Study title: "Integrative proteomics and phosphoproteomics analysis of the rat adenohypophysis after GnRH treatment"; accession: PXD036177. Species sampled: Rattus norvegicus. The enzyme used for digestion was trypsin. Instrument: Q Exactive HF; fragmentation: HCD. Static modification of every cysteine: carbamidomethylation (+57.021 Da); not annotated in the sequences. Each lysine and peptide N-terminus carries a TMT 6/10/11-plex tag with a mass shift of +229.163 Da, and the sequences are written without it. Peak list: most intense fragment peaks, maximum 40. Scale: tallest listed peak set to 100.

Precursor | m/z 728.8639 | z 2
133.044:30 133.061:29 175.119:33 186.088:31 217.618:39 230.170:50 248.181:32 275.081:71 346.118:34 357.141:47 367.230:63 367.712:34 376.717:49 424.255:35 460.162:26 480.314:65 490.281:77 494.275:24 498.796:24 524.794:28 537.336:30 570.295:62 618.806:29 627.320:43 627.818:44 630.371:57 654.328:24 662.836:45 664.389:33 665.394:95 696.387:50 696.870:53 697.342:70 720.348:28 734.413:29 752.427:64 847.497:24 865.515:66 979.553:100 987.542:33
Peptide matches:
* HLGQSLNCNAN - confident
Mods: only the fixed ones
Precursor mass error: +2.8 ppm
Bond coverage: 10 of 10
Neutral mass: 1455.713 Da
Residues whose order the peaks leave open: none
Matched peaks: 133.061 is y1 | 367.230 is b1 | 480.314 is b2 | 537.336 is b3 | 665.394 is b4 | 752.427 is b5 | 376.717 is b5^2 | 865.515 is b6 | 979.553 is b7 | 490.281 is b7^2 | 570.295 is b8^2 | 627.320 is b9^2 | 662.836 is b10^2 | 186.088 is y2-18 | 460.162 is y4-18 | 734.413 is b5-18 | 367.712 is b5-18^2 | 847.497 is b6-18 | 424.255 is b6-18^2 | 618.806 is b9-17^2 | 654.328 is b10-17^2 | 720.348 is precursor-17^2 | 275.081 is internal NC | 346.118 is internal CNA | 133.044 is immonium C(cam) | 230.170 is intact tag | 627.818 is b9^2 iso1